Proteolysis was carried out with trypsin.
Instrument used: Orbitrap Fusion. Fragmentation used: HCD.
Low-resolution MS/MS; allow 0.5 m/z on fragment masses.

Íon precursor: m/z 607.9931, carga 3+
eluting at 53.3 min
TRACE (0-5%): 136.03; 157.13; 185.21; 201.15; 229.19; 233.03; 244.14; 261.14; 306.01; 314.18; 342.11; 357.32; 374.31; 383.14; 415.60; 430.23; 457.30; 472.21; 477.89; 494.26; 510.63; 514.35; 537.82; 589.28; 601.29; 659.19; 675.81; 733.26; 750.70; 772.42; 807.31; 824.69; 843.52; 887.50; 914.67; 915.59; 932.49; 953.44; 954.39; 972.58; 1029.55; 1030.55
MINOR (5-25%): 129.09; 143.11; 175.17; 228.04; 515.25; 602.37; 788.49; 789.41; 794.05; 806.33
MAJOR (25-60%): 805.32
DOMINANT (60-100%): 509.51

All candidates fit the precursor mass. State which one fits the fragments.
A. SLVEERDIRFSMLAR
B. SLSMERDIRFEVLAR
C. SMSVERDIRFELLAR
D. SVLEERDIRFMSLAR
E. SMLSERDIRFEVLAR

C - SMSVERDIRFELLAR. Count of matched b and y ions: 7 for A, 6 for B, 11 for C, 6 for D and 5 for E.

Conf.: 99%
Assigned peaks: 509.51 -> y8++, 805.32 -> b7+, 806.33 -> b7+ isotope, 175.17 -> y1+, 157.13 -> y1-H2O+, 824.69 -> b14++, 472.21 -> y4+, 675.81 -> b11++, 601.29 -> y5+, 537.82 -> b9++